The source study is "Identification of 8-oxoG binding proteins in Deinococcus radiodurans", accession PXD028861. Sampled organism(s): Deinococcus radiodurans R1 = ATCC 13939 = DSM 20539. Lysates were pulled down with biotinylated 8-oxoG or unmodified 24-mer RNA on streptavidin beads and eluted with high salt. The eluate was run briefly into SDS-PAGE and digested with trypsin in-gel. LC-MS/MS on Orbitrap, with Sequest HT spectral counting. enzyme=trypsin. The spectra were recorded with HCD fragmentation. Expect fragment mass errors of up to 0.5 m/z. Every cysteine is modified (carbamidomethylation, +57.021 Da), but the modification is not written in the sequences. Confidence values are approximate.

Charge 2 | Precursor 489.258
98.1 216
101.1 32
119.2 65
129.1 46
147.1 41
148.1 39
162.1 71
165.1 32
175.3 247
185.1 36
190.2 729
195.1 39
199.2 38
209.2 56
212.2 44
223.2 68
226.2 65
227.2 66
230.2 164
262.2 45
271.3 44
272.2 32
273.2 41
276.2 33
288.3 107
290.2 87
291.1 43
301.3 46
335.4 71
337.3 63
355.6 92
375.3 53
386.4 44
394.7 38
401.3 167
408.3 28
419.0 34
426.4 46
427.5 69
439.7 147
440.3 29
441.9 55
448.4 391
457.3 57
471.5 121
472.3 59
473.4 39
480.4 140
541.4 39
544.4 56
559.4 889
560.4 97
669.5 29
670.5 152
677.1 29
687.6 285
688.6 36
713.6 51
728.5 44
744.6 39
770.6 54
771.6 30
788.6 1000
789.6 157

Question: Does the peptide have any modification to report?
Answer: Yes; acetylation on the N-terminus and oxidation on M1.

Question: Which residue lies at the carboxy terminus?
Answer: The residue is arginine (R).

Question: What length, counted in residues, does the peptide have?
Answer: Length: 8 residues.

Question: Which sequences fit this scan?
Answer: (+42.01)-M(+15.99)TQASLIR (0.99)

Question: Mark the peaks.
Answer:
mz,ion
162.1,a1
175.3,y1
190.2,b1
273.2,b2-18
288.3,y2
401.3,y3 or b3-18
480.4,p-18^2
541.4,y5-18
559.4,y5
560.4,y5+i
669.5,y6-18
670.5,y6-17
687.6,y6
688.6,y6+i
770.6,y7-18
788.6,y7
789.6,y7+i

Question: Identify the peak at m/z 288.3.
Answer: That peak, m/z 288.3, is y2: the last 2 residues (IR), charge 1+.